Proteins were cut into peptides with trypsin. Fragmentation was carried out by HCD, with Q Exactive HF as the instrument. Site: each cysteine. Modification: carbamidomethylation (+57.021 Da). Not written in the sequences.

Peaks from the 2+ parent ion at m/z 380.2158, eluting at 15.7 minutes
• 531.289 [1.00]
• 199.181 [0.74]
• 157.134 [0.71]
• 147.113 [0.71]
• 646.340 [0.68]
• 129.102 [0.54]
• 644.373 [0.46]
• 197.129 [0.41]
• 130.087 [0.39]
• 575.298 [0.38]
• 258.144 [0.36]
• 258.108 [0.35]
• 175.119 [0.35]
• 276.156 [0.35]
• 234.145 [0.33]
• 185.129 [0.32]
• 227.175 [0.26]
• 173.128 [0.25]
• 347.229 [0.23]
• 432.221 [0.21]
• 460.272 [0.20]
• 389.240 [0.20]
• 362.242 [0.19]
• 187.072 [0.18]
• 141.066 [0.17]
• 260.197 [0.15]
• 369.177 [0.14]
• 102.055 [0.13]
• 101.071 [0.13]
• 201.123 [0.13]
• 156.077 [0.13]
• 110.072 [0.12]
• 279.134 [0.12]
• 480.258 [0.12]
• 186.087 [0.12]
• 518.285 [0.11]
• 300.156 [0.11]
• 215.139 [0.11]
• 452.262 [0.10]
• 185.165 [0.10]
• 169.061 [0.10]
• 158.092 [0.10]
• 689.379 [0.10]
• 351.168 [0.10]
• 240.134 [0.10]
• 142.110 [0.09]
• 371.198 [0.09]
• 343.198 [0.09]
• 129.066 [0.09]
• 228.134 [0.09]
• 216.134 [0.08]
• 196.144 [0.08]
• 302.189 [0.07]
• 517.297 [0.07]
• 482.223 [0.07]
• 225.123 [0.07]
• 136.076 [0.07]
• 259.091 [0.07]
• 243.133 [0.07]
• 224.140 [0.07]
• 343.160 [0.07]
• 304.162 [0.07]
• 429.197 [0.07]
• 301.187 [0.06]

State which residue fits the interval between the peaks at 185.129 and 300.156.
The spacing comes out at 115.027. That corresponds to aspartate (D), residue mass 115.027.

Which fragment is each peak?
157.134 [a2], 147.113 [y1], 646.340 [y6], 129.102 [y1-18], 130.087 [y1-17], 575.298 [y5], 258.144 [y2-18], 258.108 [int(ADA)], 276.156 [y2], 185.129 [b2], 460.272 [y4], 389.240 [y3], 102.055 [Imm-E], 300.156 [b3], 429.197 [int(DALE)]

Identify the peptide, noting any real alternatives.
IADALEK
How sure: very high

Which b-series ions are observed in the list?
b2 and b3.

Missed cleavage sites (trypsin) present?
It has none.

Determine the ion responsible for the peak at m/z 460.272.
That's y4 at m/z 460.272, in other words the last 4 residues (ALEK), charge 1+.